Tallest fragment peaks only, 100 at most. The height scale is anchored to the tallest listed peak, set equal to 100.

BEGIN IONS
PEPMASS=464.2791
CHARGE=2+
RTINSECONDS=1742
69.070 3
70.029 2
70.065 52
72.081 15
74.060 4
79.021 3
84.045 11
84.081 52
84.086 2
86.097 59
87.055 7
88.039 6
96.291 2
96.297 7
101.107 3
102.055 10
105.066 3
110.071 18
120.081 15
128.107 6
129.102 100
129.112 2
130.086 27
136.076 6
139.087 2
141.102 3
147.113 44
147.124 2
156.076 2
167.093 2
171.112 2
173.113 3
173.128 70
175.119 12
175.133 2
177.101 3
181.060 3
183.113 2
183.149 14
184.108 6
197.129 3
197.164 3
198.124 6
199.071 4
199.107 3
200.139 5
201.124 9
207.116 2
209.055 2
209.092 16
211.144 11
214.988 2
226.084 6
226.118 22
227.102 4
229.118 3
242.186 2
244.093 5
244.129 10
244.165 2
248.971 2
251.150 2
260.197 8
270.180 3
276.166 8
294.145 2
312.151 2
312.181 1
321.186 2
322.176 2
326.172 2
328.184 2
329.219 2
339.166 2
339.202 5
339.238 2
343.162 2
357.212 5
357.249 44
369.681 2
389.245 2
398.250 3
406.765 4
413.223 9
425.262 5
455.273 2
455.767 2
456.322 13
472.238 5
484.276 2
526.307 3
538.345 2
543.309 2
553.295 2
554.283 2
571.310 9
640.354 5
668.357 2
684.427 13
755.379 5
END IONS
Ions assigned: 147.113 [y1] | 260.197 [y2] | 357.249 [y3] | 456.322 [y4] | 684.427 [y6] | 406.765 [y7^2] | 244.129 [b2] | 357.212 [b3] | 472.238 [b4] | 571.310 [b5] | 668.357 [b6] | 129.102 [y1-H2O] | 130.086 [y1-NH3] | 242.186 [y2-H2O] | 339.238 [y3-H2O] | 398.250 [y7-NH3^2] | 226.118 [b2-H2O] | 227.102 [b2-NH3] | 339.202 [b3-H2O] | 553.295 [b5-H2O] | 554.283 [b5-NH3] | 326.172 [b6-NH3^2] | 88.039 [a1] | 329.219 [a3] | 543.309 [a5] | 455.273 [precursor-H2O^2] | 455.767 [precursor-NH3^2] | 183.149 [internal PI-CO] | 197.129 [internal VP] | 201.124 [internal LD-CO] | 211.144 [internal PI] | 229.118 [internal LD] | 328.184 [internal LDV] | 70.065 [imm(P)] | 72.081 [imm(V)] | 84.081 [imm(K-NH3)] | 86.097 [imm(L/I)] | 101.107 [imm(K)]
Candidates:
- DKLDVPIK (prob. 0.99)
Chemical formula: C42H74N10O13
Intensity explained: 63%
Cleavages seen: 7 of 7
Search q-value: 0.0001
Order not fixed by the main ion series: none

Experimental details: Organism(s): Escherichia coli. enzyme=trypsin. The fragmentation method was HCD, and the measurements were made on Q Exactive.